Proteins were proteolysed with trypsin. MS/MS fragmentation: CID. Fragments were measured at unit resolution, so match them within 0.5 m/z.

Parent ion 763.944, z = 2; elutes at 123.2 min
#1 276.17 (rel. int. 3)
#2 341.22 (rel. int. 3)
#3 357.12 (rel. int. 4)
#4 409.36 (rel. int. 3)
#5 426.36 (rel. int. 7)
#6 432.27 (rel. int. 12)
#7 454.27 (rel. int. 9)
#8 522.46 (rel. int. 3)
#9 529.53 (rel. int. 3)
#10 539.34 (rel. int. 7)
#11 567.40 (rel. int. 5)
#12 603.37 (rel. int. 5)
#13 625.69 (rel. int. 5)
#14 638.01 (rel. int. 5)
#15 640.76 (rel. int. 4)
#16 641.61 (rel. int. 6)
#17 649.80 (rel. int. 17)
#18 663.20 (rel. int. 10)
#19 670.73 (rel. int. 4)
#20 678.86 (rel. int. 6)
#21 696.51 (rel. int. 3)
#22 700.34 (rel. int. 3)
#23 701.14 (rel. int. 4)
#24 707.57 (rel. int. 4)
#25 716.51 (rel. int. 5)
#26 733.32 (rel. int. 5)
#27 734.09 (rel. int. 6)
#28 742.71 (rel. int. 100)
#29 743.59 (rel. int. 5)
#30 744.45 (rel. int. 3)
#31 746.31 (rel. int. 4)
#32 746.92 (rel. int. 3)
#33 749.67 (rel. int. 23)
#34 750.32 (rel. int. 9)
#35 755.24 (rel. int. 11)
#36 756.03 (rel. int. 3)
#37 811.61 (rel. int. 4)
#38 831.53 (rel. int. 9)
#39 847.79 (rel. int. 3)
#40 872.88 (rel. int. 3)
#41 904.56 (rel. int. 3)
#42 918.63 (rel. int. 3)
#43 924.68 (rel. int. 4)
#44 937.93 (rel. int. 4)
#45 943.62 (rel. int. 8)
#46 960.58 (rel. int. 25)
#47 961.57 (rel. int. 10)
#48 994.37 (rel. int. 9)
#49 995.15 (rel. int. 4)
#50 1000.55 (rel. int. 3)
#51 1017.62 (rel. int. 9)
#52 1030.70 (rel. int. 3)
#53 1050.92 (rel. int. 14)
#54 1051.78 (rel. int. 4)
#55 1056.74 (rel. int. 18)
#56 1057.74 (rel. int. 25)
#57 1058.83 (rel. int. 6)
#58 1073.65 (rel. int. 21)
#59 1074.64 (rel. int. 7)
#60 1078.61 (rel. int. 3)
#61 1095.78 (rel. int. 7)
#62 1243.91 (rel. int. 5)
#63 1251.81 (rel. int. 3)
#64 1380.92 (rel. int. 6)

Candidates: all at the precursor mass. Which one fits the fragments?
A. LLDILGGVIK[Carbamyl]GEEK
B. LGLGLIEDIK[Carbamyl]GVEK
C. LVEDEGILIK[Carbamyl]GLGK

Option B: LGLGLIEDIK[Carbamyl]GVEK. Ion types: b and y; matched: 6 for A, 19 for B and 3 for C.

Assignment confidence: good, 90%
Assignments: 276.17 is y2 | 341.22 is b4 | 426.36 is a5 | 432.27 is y4 | 454.27 is b5 | 567.40 is b6 | 603.37 is y5 | 696.51 is b7 | 707.57 is y13^2+ | 716.51 is y6 | 755.24 is precursor-H2O^2+ | 811.61 is b8 | 831.53 is y7 | 924.68 is b9 | 943.62 is y8-NH3 | 960.58 is y8 | 961.57 is y8 iso1 | 1073.65 is y9 | 1074.64 is y9 iso1 | 1078.61 is b10-NH3 | 1095.78 is b10 | 1251.81 is b12 | 1380.92 is b13